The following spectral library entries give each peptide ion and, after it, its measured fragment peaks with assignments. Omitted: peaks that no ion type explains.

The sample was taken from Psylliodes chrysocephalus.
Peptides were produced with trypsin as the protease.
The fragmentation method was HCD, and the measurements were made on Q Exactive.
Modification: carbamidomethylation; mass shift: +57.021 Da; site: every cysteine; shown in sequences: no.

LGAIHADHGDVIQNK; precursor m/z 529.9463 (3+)
110.072 (51) imm. H
129.102 (100) y1-H2O+
130.087 (13) y1-NH3+
147.113 (51) y1+
171.112 (49) b2+
242.149 (43) b3+
244.130 (8) y2-NH3+
261.155 (38) y2+
301.188 (7) y5++
371.203 (8) y3-H2O+
378.698 (9) y7-NH3++
389.211 (11) y3+
455.738 (7) y8++
492.250 (61) y14+++
494.233 (43) b10++
502.301 (8) y4+
543.768 (37) b11++
548.773 (10) y10++
601.362 (9) y5+
617.302 (59) y11++
660.350 (11) b7-H2O+
673.842 (11) y12++
709.360 (24) y13++
729.358 (23) y14-NH3++
737.876 (83) y14++
756.387 (22) y7-NH3+
773.419 (24) y7+
910.485 (9) y8+
1096.536 (7) y10+
Estimated probability: 99%

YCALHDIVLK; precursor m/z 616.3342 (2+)
86.097 (79) imm. L/I
110.072 (17) imm. H
129.102 (100) y1-H2O+
130.087 (27) y1-NH3+
136.076 (80) imm. Y
147.113 (67) y1+
260.196 (33) y2+
296.105 (6) a2+
324.100 (31) b2+
362.719 (6) y6++
380.657 (5) b6++
395.137 (27) b3+
437.205 (11) b7++
465.245 (6) HDIV internal
472.349 (5) y4+
534.796 (39) y9++
587.377 (7) y5+
724.430 (24) y6+
760.305 (11) b6+
837.515 (11) y7+
873.388 (19) b7+
908.551 (37) y8+
972.462 (22) b8+
1085.545 (10) b9+
Estimated probability: 90%

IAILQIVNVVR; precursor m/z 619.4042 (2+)
86.097 (100) imm. L/I
101.071 (5) imm. Q
157.134 (24) a2+
175.119 (12) y1+
185.128 (68) b2+
199.180 (19) IL-CO internal
214.156 (3) LQ-CO internal
227.176 (12) IL internal
242.150 (18) LQ internal
257.161 (3) y2-NH3+
274.188 (7) y2+
298.212 (55) b3+
313.187 (2) VNV internal
355.236 (12) ILQ internal
373.256 (4) y3+
383.301 (5) a4+
411.297 (7) b4+
414.256 (3) y7++
426.272 (10) AILQ internal
462.287 (3) y8-NH3++
470.801 (5) y8++
487.299 (18) y4+
511.362 (2) a5+
539.356 (7) b5+
586.368 (41) y5+
652.444 (2) b6+
699.452 (52) y6+
810.486 (8) y7-NH3+
827.510 (71) y7+
923.576 (4) y8-NH3+
940.594 (55) y8+
1053.680 (15) y9+
1124.719 (8) y10+
Estimated probability: 99%

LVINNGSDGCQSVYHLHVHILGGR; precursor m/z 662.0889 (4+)
185.165 (100) a2+
199.181 (5) IL-CO internal
200.140 (4) IN-CO internal
213.160 (72) b2+
227.175 (6) IL internal
228.135 (22) IN internal
229.094 (12) NN internal
251.152 (4) HL internal
286.115 (5) NNG internal
289.163 (7) y3+
301.128 (4) YH internal
326.242 (8) b3+
326.698 (12) y6++
342.178 (5) INN internal
376.232 (4) y7++
402.247 (23) y4+
444.763 (10) y8++
501.304 (8) y9++
515.331 (16) y5+
569.833 (19) y10++
592.641 (8) y15+++
611.650 (14) y16+++
649.994 (12) y17+++
651.366 (37) y11++
652.386 (31) y6+
679.003 (9) y18+++
698.010 (23) y19+++
700.900 (16) y12++
736.029 (13) y20+++
744.417 (48) y13++
751.466 (13) y7+
774.036 (15) y21+++
799.440 (4) y14-H2O++
799.925 (18) y14-NH3++
808.446 (20) y14++
811.734 (8) y22+++
814.367 (3) b15-NH3++
908.467 (5) y16-NH3++
916.971 (43) y16++
965.968 (4) y17-NH3++
974.486 (29) y17++
1001.606 (9) y9+
1017.997 (17) y18++
1038.010 (4) y19-NH3++
1046.510 (27) y19++
1095.029 (5) y20-NH3++
1103.542 (16) y20++
1138.655 (5) y10+
1152.052 (4) y21-NH3++
1160.561 (6) y21++
1301.726 (4) y11+
Estimated probability: 99%